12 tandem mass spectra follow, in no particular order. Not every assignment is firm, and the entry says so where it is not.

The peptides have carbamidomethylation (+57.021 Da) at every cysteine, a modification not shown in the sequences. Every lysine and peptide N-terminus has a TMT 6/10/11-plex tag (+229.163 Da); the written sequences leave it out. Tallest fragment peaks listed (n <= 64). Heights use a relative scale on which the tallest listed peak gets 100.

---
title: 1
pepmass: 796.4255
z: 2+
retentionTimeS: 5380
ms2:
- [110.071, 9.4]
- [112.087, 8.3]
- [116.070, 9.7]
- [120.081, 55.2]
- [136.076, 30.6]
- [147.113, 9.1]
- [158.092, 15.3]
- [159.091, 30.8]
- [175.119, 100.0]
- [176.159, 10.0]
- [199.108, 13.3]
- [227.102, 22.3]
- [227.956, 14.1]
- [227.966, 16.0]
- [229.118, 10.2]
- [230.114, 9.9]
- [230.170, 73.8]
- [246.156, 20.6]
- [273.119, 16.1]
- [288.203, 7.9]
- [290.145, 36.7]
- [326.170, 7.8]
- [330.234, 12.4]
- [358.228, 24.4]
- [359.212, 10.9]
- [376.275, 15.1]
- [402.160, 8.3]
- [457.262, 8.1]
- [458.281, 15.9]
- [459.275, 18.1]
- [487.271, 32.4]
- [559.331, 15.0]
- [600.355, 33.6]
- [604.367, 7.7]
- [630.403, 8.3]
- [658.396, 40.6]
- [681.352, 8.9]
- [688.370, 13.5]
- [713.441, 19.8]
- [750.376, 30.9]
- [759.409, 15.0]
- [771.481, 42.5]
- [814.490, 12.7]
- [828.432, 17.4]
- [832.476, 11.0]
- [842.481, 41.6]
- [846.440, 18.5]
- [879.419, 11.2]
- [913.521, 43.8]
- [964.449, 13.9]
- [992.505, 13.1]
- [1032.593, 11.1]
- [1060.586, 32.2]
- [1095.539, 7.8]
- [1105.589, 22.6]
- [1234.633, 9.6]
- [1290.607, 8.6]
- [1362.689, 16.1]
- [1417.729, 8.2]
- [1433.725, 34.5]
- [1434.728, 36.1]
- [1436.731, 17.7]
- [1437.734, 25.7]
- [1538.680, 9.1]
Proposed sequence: QELLEAFIEDR
Match confidence: fairly high, 90%
Modifications: only the fixed ones
Calculated monoisotopic mass: 1590.8456 Da
Cleavages seen: 9 of 10
Species: Drosophila melanogaster
Peak annotations: 175.119 is y1, 290.145 is y2, 750.376 is y6, 879.419 is y7, 992.505 is y8, 1105.589 is y9, 1234.633 is y10, 358.228 is b1, 487.271 is b2, 600.355 is b3, 713.441 is b4, 842.481 is b5, 913.521 is b6, 1060.586 is b7, 1417.729 is b10, 158.092 is y1-NH3, 273.119 is y2-NH3, 402.160 is y3-NH3, 330.234 is a1, 459.275 is a2, 814.490 is a5, 1032.593 is a7, 112.087 is imm R-NH3, 120.081 is imm F, 230.170 is cleaved tag

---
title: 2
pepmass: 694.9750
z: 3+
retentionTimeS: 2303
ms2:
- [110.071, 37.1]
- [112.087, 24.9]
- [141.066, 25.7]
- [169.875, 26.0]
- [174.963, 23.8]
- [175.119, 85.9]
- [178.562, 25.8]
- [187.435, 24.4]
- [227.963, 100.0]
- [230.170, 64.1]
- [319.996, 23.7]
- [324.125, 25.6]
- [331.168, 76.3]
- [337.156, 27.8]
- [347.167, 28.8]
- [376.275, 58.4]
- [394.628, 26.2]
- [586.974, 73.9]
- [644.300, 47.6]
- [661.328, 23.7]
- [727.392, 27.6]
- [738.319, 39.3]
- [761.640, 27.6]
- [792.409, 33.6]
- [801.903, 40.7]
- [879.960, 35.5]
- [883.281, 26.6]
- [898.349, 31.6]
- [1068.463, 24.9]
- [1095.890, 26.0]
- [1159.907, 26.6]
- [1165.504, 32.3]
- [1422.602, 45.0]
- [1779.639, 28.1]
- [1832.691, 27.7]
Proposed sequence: CRDPCPGLCGSSATCR
Match confidence: fairly high, 90%
Modifications: only the fixed ones
Calculated monoisotopic mass: 2081.9066 Da
Cleavages seen: 6 of 15
Species: Drosophila melanogaster
Peak annotations: 175.119 is y1, 738.319 is y7, 898.349 is y8, 1068.463 is y10, 1165.504 is y11, 1422.602 is y13, 661.328 is b3, 331.168 is b3²⁺, 644.300 is b3-NH3, 112.087 is imm R-NH3, 230.170 is cleaved tag

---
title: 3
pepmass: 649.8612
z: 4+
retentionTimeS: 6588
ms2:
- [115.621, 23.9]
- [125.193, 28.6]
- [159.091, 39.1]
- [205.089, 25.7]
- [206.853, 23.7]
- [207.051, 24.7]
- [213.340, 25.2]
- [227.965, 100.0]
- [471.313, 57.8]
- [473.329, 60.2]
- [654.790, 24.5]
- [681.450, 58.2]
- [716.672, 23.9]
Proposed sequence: IQPLWEQLAEIMNVDNPK
Match confidence: low, 60%
Lower-ranked matches: another sequence or form - low, 40%
Peak annotations: 473.329 is y2, 471.313 is b2, 681.450 is b4, 159.091 is imm W

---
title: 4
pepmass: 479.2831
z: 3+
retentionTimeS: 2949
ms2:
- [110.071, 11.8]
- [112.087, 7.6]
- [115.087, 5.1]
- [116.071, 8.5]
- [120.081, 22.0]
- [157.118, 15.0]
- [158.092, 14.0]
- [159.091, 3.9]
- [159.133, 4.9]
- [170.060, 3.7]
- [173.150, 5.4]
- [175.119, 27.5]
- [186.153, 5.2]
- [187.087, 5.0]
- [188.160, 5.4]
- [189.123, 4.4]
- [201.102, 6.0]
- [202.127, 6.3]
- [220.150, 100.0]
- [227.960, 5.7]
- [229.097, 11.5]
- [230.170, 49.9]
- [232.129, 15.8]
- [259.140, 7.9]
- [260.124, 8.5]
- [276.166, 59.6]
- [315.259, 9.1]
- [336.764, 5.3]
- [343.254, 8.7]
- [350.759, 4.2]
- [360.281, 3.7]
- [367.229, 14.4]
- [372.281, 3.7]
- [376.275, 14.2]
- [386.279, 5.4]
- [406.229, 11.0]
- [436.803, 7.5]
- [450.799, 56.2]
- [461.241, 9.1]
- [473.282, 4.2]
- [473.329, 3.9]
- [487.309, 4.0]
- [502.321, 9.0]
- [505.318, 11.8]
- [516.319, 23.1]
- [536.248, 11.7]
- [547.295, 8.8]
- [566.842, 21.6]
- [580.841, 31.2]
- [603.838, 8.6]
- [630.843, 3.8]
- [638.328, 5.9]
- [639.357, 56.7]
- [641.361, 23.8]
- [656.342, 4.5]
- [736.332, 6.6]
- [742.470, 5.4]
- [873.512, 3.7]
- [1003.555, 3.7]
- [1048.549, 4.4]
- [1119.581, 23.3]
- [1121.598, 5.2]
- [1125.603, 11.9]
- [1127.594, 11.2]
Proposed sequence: LKAEMETR
Match confidence: high, 99%
Modifications: only the fixed ones
Calculated monoisotopic mass: 1434.8270 Da
Cleavages seen: 7 of 7
Species: Drosophila melanogaster
Peak annotations: 175.119 is y1, 276.166 is y2, 536.248 is y4, 736.332 is y6, 547.295 is y7²⁺, 343.254 is b1, 350.759 is b2²⁺, 386.279 is b3²⁺, 450.799 is b4²⁺, 516.319 is b5²⁺, 580.841 is b6²⁺, 158.092 is y1-NH3, 259.140 is y2-NH3, 315.259 is a1, 473.282 is precursor-H2O³⁺, 112.087 is imm R-NH3, 230.170 is cleaved tag

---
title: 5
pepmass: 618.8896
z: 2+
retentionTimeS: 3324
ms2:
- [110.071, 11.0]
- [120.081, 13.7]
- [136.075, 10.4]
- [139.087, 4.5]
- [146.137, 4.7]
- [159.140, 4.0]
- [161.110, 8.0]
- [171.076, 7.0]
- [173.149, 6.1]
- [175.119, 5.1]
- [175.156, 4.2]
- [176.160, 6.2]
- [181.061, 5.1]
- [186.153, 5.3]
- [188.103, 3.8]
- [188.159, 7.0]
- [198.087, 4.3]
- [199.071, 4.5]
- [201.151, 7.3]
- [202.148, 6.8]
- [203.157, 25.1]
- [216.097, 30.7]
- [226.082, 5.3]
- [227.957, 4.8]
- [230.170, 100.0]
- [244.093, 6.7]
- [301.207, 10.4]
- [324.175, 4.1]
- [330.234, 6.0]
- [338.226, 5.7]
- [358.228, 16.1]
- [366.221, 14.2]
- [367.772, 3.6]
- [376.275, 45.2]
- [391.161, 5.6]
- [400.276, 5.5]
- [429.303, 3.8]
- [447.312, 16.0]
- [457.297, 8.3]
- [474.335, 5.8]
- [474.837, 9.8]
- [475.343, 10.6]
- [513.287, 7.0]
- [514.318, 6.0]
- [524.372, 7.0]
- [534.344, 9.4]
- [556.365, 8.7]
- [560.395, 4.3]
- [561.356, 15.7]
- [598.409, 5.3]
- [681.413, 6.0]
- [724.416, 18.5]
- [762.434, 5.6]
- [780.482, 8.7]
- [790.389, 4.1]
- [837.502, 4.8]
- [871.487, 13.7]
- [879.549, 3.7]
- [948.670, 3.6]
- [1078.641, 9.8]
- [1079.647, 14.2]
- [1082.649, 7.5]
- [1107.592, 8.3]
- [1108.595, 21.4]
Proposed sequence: QVVFGTK
Match confidence: high, 98%
Modifications: only the fixed ones
Calculated monoisotopic mass: 1235.7644 Da
Cleavages seen: 5 of 6
Species: Drosophila melanogaster
Peak annotations: 376.275 is y1, 534.344 is y3, 681.413 is y4, 780.482 is y5, 879.549 is y6, 358.228 is b1, 457.297 is b2, 556.365 is b3, 330.234 is a1, 429.303 is a2, 120.081 is imm F, 230.170 is cleaved tag

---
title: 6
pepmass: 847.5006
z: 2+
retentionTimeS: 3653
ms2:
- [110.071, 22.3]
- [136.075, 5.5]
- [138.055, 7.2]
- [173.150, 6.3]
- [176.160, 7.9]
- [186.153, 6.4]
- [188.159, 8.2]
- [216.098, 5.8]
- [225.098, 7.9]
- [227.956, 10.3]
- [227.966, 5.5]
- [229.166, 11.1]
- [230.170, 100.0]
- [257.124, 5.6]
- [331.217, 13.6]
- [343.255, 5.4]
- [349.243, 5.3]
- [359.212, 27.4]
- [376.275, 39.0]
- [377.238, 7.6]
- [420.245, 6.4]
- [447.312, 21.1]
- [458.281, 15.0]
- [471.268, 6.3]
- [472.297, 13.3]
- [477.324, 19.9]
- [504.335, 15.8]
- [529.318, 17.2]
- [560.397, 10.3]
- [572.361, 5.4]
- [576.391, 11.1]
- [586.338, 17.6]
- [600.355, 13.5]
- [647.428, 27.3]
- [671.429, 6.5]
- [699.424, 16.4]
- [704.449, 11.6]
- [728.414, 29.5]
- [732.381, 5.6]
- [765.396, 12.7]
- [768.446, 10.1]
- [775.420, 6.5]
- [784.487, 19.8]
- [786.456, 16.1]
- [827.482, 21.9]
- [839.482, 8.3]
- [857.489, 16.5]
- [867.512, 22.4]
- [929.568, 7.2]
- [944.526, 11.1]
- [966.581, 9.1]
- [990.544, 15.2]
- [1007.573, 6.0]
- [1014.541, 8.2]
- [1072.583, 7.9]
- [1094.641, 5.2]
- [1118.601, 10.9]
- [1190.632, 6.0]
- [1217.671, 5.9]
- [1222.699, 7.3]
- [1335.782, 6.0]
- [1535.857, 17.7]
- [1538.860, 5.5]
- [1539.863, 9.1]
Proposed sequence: ELGAQVYQVTK
Match confidence: high, 99%
Modifications: only the fixed ones
Calculated monoisotopic mass: 1692.9816 Da
Cleavages seen: 10 of 10
Species: Drosophila melanogaster
Peak annotations: 376.275 is y1, 477.324 is y2, 576.391 is y3, 704.449 is y4, 867.512 is y5, 966.581 is y6, 1094.641 is y7, 1222.699 is y9, 1335.782 is y10, 359.212 is b1, 472.297 is b2, 529.318 is b3, 600.355 is b4, 728.414 is b5, 827.482 is b6, 990.544 is b7, 1118.601 is b8, 1217.671 is b9, 331.217 is a1, 572.361 is a4, 257.124 is internal-GAQ, 136.075 is imm Y, 230.170 is cleaved tag

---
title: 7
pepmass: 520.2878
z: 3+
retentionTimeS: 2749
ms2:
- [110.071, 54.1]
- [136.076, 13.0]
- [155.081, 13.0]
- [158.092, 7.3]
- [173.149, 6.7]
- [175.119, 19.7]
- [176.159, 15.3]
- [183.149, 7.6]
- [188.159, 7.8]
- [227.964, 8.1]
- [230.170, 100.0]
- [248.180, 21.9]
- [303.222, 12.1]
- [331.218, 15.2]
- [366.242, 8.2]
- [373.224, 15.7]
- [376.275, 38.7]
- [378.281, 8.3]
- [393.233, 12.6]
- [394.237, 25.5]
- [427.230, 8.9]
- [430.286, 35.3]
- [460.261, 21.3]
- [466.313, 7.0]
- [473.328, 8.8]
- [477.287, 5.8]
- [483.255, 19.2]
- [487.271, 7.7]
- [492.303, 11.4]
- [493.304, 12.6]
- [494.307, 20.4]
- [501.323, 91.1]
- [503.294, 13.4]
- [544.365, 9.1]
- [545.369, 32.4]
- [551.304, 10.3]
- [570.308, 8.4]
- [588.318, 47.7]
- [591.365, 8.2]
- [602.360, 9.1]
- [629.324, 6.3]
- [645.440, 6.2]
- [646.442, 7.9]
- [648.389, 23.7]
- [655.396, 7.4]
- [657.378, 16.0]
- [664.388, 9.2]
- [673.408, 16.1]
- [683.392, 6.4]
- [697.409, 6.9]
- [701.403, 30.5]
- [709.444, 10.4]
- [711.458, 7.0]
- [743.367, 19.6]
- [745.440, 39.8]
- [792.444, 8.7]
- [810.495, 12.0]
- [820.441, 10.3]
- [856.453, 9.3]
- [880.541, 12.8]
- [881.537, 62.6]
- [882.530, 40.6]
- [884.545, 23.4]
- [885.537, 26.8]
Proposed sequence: EQLGYHVGATVR
Match confidence: fairly high, 90%
Modifications: only the fixed ones
Calculated monoisotopic mass: 1557.8466 Da
Cleavages seen: 6 of 11
Species: Drosophila melanogaster
Peak annotations: 175.119 is y1, 503.294 is y5, 602.360 is y6, 487.271 is b2, 657.378 is b4, 820.441 is b5, 158.092 is y1-NH3, 331.218 is a1, 792.444 is a5, 110.071 is imm H, 136.076 is imm Y, 230.170 is cleaved tag

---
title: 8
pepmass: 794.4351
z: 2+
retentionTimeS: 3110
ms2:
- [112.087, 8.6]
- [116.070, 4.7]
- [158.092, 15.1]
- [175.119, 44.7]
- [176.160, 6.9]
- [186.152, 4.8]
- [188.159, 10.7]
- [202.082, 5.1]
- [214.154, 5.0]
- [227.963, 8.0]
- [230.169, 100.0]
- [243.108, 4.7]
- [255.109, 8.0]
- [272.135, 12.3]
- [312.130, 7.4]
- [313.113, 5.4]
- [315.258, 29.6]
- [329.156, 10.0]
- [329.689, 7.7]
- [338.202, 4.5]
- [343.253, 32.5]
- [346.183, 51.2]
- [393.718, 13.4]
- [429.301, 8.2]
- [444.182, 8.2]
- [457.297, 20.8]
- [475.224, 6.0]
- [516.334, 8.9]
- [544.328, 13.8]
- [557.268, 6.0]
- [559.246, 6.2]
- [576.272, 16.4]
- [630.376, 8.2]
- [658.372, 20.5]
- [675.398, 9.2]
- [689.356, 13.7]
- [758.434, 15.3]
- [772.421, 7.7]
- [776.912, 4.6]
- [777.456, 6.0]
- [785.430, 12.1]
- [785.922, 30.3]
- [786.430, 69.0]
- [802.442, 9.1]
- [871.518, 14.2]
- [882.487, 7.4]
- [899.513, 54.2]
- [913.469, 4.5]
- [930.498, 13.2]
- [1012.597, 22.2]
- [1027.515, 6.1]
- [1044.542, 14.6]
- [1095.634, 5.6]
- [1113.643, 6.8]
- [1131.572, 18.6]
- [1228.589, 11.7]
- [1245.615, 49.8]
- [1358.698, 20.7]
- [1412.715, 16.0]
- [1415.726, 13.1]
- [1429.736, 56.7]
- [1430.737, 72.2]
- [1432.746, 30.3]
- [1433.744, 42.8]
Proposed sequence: LNSNQLITEGNR
Match confidence: high, 99%
Modifications: only the fixed ones
Calculated monoisotopic mass: 1586.8579 Da
Cleavages seen: 10 of 11
Species: Drosophila melanogaster
Peak annotations: 175.119 is y1, 346.183 is y3, 475.224 is y4, 576.272 is y5, 689.356 is y6, 802.442 is y7, 930.498 is y8, 1044.542 is y9, 1131.572 is y10, 1245.615 is y11, 343.253 is b1, 457.297 is b2, 544.328 is b3, 658.372 is b4, 786.430 is b5, 899.513 is b6, 1012.597 is b7, 1113.643 is b8, 158.092 is y1-NH3, 272.135 is y2-NH3, 329.156 is y3-NH3, 559.246 is y5-NH3, 913.469 is y8-NH3, 1027.515 is y9-NH3, 1228.589 is y11-NH3, 882.487 is b6-NH3, 1095.634 is b8-H2O, 315.258 is a1, 429.301 is a2, 516.334 is a3, 630.376 is a4, 758.434 is a5, 871.518 is a6, 785.430 is precursor-H2O²⁺, 785.922 is precursor-NH3²⁺, 202.082 is internal-NS, 243.108 is internal-NQ, 444.182 is internal-NSNQ, 112.087 is imm R-NH3, 230.169 is cleaved tag

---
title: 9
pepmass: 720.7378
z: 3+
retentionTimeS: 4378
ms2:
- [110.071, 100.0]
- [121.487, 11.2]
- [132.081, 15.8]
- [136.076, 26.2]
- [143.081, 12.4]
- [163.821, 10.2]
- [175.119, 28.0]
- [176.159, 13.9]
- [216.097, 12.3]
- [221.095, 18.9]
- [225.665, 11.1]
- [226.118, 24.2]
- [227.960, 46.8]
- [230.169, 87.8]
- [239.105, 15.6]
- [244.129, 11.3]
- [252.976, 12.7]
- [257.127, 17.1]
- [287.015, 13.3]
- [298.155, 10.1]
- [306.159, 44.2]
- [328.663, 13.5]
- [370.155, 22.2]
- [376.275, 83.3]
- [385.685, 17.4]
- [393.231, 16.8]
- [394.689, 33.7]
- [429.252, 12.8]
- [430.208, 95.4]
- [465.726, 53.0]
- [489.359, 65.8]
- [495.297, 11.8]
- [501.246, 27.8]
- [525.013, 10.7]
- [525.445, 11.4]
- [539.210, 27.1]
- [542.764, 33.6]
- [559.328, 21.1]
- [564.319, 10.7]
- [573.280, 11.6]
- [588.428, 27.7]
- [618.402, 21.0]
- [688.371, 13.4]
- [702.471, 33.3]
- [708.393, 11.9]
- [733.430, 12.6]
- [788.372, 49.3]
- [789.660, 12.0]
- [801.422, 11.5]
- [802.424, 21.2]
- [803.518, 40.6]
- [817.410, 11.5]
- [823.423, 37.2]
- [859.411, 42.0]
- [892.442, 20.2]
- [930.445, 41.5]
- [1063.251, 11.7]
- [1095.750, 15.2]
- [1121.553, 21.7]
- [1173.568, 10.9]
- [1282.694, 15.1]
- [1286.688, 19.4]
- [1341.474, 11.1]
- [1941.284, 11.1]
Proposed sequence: NNDTNAAATAALTNVLK
Match confidence: high, 99%
Modifications: only the fixed ones
Calculated monoisotopic mass: 2159.1952 Da
Cleavages seen: 10 of 16
Species: Drosophila melanogaster
Peak annotations: 376.275 is y1, 489.359 is y2, 588.428 is y3, 702.471 is y4, 803.518 is y5, 573.280 is b3, 788.372 is b5, 859.411 is b6, 930.445 is b7, 1173.568 is b10, 226.118 is internal-AAT-H2O, 244.129 is internal-AAT, 230.169 is cleaved tag

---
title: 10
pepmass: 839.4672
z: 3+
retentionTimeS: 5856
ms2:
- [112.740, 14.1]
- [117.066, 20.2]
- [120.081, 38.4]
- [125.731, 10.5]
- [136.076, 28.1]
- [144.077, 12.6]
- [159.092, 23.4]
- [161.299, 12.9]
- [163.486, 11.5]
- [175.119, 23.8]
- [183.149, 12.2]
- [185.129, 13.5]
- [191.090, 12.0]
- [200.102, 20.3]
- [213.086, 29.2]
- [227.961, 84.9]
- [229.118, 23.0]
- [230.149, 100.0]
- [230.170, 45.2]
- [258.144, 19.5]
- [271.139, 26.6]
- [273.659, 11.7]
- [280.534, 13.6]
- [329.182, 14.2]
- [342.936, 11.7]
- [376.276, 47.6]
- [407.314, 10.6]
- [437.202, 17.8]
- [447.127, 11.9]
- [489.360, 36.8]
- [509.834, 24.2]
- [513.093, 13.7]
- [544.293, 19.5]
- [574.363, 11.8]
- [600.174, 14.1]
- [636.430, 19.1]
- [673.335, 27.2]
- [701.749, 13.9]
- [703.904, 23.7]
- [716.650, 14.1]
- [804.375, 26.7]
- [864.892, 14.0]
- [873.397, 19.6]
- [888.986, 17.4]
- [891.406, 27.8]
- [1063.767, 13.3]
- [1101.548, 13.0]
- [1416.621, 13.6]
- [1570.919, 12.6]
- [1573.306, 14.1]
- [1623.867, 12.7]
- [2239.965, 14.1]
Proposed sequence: NAEEMSPIVNPDILQFIK
Match confidence: fairly high, 90%
Modifications: only the fixed ones
Calculated monoisotopic mass: 2515.3762 Da
Cleavages seen: 8 of 17
Peak annotations: 376.276 is y1, 489.360 is y2, 636.430 is y3, 544.293 is b3, 673.335 is b4, 804.375 is b5, 891.406 is b6, 1101.548 is b8, 873.397 is b6-H2O, 120.081 is imm F, 230.170 is cleaved tag

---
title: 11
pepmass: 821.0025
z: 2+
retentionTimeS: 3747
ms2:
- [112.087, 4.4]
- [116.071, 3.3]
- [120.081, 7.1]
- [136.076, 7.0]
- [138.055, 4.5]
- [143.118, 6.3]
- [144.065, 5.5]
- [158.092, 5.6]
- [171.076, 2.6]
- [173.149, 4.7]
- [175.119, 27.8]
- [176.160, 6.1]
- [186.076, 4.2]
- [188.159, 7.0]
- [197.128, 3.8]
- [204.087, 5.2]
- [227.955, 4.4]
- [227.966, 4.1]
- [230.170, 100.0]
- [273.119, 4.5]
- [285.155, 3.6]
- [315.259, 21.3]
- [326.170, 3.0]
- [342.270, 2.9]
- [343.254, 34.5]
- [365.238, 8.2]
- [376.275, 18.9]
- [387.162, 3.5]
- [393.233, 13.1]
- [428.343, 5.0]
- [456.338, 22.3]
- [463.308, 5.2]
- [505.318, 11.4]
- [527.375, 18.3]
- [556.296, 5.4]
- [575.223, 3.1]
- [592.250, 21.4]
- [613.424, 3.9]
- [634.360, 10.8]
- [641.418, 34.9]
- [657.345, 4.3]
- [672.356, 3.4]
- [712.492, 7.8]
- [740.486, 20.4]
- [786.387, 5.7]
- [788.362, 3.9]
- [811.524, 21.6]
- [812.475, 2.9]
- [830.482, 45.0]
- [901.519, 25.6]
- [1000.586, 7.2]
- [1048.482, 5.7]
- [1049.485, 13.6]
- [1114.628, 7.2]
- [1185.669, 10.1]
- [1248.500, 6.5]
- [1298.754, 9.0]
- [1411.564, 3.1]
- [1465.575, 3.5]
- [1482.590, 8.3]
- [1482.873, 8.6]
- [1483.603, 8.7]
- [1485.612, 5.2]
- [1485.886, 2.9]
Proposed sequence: IIANVAPVEEK
Match confidence: high, 99%
Modifications: only the fixed ones
Calculated monoisotopic mass: 1639.9915 Da
Cleavages seen: 9 of 10
Species: Drosophila melanogaster
Peak annotations: 376.275 is y1, 505.318 is y2, 634.360 is y3, 830.482 is y5, 901.519 is y6, 1000.586 is y7, 1114.628 is y8, 1185.669 is y9, 1298.754 is y10, 343.254 is b1, 456.338 is b2, 527.375 is b3, 641.418 is b4, 740.486 is b5, 811.524 is b6, 315.259 is a1, 428.343 is a2, 613.424 is a4, 712.492 is a5, 197.128 is internal-PV, 285.155 is internal-ANV, 326.170 is internal-PVE, 230.170 is cleaved tag

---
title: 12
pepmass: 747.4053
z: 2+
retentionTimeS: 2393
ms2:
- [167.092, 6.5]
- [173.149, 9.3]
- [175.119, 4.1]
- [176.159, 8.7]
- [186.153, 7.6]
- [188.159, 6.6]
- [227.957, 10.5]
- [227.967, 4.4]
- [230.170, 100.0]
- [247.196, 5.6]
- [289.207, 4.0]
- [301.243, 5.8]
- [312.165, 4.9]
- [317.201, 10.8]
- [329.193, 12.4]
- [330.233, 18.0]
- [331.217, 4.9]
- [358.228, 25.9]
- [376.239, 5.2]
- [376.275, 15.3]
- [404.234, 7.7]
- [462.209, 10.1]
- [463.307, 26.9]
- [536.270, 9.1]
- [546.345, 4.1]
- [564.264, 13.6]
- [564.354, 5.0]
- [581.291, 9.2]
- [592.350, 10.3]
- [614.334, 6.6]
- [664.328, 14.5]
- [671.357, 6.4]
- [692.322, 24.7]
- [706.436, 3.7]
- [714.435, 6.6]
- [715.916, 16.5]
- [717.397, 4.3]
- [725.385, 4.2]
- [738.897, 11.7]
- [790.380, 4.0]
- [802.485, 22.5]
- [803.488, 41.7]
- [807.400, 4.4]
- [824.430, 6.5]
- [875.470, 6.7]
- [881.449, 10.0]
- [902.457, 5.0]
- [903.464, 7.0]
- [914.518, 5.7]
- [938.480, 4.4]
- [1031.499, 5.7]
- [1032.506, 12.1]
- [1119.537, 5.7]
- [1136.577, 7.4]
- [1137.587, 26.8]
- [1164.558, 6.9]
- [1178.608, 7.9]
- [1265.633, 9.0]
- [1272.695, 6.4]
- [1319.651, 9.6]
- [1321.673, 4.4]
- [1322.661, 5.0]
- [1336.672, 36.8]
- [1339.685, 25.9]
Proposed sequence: QPTNMETSK
Match confidence: high, 99%
Modifications: only the fixed ones
Calculated monoisotopic mass: 1492.7961 Da
Cleavages seen: 6 of 8
Species: Drosophila melanogaster
Peak annotations: 376.275 is y1, 463.307 is y2, 564.354 is y3, 824.430 is y5, 938.480 is y6, 1136.577 is y8, 358.228 is b1, 1031.499 is b7, 546.345 is y3-H2O, 330.233 is a1, 738.897 is precursor-NH3²⁺, 230.170 is cleaved tag

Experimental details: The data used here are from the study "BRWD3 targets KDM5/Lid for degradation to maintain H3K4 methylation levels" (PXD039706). The sample is from Drosophila melanogaster. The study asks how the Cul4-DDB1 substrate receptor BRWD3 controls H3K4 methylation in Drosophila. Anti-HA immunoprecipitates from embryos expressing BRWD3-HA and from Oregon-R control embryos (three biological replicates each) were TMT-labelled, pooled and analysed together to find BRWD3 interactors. Experimental condition: material: embryos; time: 18-24 h after egg laying; extract: anti-HA immunoprecipitation; mixed conditions: BRWD3-HA IP and Oregon-R control IP, 3 replicates each. The protease used was trypsin. Fragmentation: HCD; instrument: Orbitrap Fusion.